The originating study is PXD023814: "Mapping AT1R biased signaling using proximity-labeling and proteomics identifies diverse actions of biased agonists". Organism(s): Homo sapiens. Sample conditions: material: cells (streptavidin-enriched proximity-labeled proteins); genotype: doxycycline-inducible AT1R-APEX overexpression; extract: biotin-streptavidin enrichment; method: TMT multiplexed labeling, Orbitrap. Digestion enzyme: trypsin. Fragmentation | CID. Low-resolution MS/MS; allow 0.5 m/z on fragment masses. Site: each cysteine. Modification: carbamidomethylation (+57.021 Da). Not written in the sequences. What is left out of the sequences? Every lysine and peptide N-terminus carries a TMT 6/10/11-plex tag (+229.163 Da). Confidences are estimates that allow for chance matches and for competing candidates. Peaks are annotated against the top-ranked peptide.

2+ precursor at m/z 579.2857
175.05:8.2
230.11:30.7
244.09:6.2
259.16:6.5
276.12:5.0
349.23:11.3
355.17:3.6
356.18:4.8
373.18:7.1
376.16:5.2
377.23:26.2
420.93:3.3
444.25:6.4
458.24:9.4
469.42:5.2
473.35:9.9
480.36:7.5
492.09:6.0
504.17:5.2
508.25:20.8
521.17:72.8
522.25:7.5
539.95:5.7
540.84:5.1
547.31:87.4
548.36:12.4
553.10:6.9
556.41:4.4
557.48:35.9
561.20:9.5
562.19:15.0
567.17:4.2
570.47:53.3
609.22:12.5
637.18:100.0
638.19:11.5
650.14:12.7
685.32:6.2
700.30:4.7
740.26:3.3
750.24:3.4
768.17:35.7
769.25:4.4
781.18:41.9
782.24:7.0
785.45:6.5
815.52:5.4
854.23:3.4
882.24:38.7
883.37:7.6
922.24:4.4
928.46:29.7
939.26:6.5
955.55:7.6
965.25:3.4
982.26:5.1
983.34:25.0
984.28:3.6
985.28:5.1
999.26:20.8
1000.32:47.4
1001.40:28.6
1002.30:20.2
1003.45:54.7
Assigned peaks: y1 175.05 | y2 276.12 | y4 521.17 | y5 650.14 | y6 781.18 | b1 377.23 | b2 508.25 | b3 637.18 | b4 768.17 | b5 882.24 | b6 983.34 | y4-NH3 504.17 | b4-H2O 750.24 | b6-H2O 965.25 | a1 349.23 | a3 609.22 | a4 740.26 | prec-H2O^2+ 570.47 | y4 M+1 522.25 | b3 M+1 638.19 | b4 M+1 769.25 | y6 M+1 782.24 | b5 M+1 883.37 | b6 M+1 984.28
Sequences that fit: {"FMEMNTR": "secure, 99%"}
Chemical formula: C46[13C]4H81N12[15N]O14S2
Monoisotopic mass: 1156.5572 Da
Explained intensity: 48%
Cleavages seen: 6 of 6
Protein match: Methylcrotonoyl-CoA carboxylase subunit alpha, mitochondrial (MCCC1, Q96RQ3)
Position in protein: 333-339
Species: Homo sapiens
Stretches of unproven order: none